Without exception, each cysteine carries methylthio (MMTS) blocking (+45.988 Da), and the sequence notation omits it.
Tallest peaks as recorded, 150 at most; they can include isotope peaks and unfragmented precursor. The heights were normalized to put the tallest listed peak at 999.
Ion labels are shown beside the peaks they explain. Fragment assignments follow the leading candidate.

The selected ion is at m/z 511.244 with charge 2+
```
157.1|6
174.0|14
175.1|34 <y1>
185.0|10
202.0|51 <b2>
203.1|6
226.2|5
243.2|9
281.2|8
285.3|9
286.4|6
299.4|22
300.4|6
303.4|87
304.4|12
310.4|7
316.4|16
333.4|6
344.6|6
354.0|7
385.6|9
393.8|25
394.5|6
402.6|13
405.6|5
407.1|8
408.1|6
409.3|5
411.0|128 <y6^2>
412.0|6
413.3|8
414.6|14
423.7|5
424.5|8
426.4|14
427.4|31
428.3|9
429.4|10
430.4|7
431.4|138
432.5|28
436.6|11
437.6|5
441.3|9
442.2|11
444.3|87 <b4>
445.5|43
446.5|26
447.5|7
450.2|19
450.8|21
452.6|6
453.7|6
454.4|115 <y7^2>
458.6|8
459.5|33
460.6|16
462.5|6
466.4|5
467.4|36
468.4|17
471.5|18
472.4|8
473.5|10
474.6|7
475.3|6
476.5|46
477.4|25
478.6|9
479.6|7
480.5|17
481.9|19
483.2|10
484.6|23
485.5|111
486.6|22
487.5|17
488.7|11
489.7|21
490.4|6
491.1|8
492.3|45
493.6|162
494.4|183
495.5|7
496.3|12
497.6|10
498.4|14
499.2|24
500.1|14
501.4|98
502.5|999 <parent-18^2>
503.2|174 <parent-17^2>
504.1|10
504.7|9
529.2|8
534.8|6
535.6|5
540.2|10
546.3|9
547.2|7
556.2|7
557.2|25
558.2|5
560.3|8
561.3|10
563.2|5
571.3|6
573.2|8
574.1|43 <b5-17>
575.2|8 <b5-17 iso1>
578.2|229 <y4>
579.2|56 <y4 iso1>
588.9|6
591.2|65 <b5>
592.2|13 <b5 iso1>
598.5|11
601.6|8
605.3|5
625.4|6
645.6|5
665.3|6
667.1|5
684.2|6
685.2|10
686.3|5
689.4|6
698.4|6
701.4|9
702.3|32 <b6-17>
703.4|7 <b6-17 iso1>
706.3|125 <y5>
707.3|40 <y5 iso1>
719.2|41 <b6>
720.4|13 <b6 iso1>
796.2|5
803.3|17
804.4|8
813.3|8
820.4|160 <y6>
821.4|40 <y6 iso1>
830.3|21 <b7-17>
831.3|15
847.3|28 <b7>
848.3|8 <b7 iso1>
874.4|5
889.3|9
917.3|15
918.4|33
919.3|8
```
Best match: NSNQFQQR
Chance of being right: 0.99
PTMs: none | Chemical formula: C41H64N16O15 | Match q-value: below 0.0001 | Precursor neutral mass: 1020.473 Da | Order not fixed by the main ion series: none

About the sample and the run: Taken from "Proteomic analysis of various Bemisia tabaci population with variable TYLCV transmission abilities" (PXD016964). Species: Bemisia tabaci. Recorded for this sample: material: whole adult insects; medium: cotton seedlings. Enzyme used for proteolysis: trypsin. Tandem mass spectra were obtained on LTQ Orbitrap Velos. Low-resolution MS/MS; allow 0.5 m/z on fragment masses.